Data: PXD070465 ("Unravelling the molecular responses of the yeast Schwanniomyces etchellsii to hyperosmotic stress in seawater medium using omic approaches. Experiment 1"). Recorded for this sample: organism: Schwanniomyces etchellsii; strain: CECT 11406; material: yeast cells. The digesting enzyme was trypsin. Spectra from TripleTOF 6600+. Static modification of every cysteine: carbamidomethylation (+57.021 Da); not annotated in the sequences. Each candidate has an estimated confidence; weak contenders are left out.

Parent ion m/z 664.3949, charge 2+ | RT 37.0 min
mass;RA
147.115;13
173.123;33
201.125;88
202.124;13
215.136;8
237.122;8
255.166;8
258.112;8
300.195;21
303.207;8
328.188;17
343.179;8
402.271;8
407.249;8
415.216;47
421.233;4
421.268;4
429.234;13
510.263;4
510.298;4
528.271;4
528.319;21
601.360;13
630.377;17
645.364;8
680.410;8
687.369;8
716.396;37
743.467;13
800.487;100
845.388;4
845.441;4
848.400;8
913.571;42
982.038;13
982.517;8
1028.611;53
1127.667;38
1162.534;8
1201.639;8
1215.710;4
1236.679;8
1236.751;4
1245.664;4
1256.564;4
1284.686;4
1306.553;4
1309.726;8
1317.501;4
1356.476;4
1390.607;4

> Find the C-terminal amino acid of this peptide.
K, that is, lysine.

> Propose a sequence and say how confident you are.
SLVDIGLDIVGVK
Match probability: 99%

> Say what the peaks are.
ion	m/z
y1	147.115
b2	201.125
b3	300.195
y3	303.207
internal-LVD	328.188
y4	402.271
b4	415.216
b5-H2O	510.298
y6	630.377
b7-H2O	680.410
y7	743.467
y8	800.487
y9	913.571
y10	1028.611
y11	1127.667

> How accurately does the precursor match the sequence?
We calculate m/z 664.3952, so the error is -0.5 ppm.